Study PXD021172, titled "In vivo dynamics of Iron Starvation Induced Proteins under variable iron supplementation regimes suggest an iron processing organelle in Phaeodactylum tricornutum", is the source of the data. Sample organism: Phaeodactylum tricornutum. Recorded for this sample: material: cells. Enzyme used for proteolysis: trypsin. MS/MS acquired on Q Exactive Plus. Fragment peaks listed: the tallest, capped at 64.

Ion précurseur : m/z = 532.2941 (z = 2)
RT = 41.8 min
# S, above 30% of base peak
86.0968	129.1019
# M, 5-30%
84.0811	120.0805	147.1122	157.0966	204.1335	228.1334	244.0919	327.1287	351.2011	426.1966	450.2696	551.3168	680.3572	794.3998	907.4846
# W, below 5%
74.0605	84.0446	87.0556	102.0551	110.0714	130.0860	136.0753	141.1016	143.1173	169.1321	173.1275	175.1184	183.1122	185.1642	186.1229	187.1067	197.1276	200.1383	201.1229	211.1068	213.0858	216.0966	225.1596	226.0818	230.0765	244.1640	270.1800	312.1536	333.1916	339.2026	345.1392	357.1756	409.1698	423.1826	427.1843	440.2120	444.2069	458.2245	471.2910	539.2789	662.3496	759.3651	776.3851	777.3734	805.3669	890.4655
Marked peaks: 147.1122 [y1 +K], 204.1335 [y2 +G], 351.2011 [y3 +F], 450.2696 [y4 +V], 551.3168 [y5 +T], 680.3572 [y6 +E], 794.3998 [y7 +N], 907.4846 [y8 +I], 157.0966 [b2 +GV], 270.1800 [b3 +I], 130.0860 [y1-NH3], 186.1229 [y2-H2O], 187.1067 [y2-NH3], 333.1916 [y3-H2O], 662.3496 [y6-H2O], 776.3851 [y7-H2O], 777.3734 [y7-NH3], 890.4655 [y8-NH3], 129.1019 [a2], 173.1275 [int(TV-CO)], 183.1122 [int(TV-H2O)], 200.1383 [int(IN-CO)], 201.1229 [int(TV)], 216.0966 [int(NE-CO)], 226.0818 [int(NE-H2O)], 228.1334 [int(IN)], 244.0919 [int(NE)], 327.1287 [int(NET-H2O)], 345.1392 [int(NET)], 357.1756 [int(INE)], 444.2069 [int(NETV)], 458.2245 [int(INET)], 74.0605 [T immonium], 84.0446 [E-H2O immonium], 84.0811 [K-NH3 immonium], 86.0968 [L/I immonium], 87.0556 [N immonium], 102.0551 [E immonium], 120.0805 [F immonium]
Matches: {"GVINETVFGK": 0.99}
Modified residues: none; Chemical formula: C48H78N12O15; Theoretical neutral mass: 1062.5710 Da; Precursor error: +2.5 ppm; Bond coverage: 8 of 9; Protein match: Uncharacterized protein (PTTT1_LOCUS8322, A0A8J9SX93); Organism: Phaeodactylum tricornutum